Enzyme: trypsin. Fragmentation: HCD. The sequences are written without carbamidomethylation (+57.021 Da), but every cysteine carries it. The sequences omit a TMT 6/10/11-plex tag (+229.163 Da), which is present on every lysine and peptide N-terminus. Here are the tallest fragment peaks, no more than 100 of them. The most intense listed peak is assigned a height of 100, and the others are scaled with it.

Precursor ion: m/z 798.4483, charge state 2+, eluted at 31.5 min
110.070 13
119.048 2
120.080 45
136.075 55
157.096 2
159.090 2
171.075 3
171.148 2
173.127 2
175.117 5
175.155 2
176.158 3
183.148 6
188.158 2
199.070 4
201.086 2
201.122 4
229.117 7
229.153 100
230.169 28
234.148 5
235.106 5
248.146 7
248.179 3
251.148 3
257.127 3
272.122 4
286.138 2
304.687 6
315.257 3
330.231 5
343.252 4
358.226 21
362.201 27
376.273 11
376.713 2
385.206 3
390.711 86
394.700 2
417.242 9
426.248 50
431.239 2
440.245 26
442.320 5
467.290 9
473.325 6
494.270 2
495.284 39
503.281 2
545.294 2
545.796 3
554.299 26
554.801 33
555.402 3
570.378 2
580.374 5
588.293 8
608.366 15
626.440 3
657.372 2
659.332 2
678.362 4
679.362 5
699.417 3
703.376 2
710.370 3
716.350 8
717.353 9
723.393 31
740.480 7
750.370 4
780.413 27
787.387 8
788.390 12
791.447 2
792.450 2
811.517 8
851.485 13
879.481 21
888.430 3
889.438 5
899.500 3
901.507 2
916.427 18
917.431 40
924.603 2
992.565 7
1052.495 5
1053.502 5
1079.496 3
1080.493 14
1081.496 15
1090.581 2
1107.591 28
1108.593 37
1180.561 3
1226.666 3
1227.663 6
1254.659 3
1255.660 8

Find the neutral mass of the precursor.
Mass (neutral) 1594.882 Da, computed as (m/z − 1.00728) × 2.

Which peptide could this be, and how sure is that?
  QHLDGVLDFLPL, probability 0.99

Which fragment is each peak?
110.070 [H immonium], 120.080 [F immonium], 229.153 [y2], 230.169 [intact tag], 272.122 [int DGV], 286.138 [int LDG], 330.231 [a1], 358.226 [b1], 385.206 [int LDGV], 431.239 [b6-H2O^2+], 440.245 [b6^2+], 467.290 [a2], 495.284 [b2], 545.294 [b8-H2O^2+], 545.796 [b8-H2O^2+ iso1], 554.299 [b8^2+], 554.801 [b8^2+ iso1], 580.374 [a3], 608.366 [b3], 723.393 [b4], 780.413 [b5], 851.485 [a6], 879.481 [b6], 992.565 [b7], 1107.591 [b8], 1108.593 [b8 iso1], 1226.666 [a9], 1254.659 [b9]

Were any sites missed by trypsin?
Zero.

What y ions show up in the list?
y2.

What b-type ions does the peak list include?
b1, b2, b3, b4, b5, b6, b7, b8 and b9.

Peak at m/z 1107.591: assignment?
Peak at m/z 1107.591, assigned b8: the first 8 residues (QHLDGVLD), charge 1+.